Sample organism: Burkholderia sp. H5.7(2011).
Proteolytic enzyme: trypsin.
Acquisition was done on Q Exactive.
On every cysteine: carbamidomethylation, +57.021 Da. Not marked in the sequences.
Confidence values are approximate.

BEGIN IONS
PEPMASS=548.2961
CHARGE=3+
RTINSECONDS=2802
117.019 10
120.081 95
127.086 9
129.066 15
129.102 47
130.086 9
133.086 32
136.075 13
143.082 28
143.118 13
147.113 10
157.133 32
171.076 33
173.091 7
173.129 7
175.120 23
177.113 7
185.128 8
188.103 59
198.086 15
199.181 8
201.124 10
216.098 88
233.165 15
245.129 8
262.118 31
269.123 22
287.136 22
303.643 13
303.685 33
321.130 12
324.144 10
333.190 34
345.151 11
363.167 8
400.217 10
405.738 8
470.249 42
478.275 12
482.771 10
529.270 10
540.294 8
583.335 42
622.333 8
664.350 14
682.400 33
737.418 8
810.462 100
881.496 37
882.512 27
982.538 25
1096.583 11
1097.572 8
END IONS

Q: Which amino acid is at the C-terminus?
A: Lysine, symbol K.

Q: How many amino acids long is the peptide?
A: It contains 15 residues.

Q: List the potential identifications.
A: NTAIFNTAGAVLHWK (prob. 99%)

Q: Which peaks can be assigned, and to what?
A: 120.081 = immonium F, 129.066 = int(AG), 129.102 = y1-H2O, 130.086 = y1-NH3, 147.113 = y1, 157.133 = int(AI-CO), 173.091 = int(TA), 185.128 = int(AI), 188.103 = a2, 198.086 = b2-H2O, 216.098 = b2, 262.118 = int(FN), 269.123 = b3-H2O, 287.136 = b3, 324.144 = int(HW), 333.190 = y2, 363.167 = int(FNT), 400.217 = b4, 405.738 = y7^2+, 470.249 = y3, 482.771 = y9-H2O^2+, 529.270 = b5-H2O, 540.294 = y10-NH3^2+, 583.335 = y4, 622.333 = y11^2+, 682.400 = y5, 810.462 = y7, 881.496 = y8, 982.538 = y9, 1096.583 = y10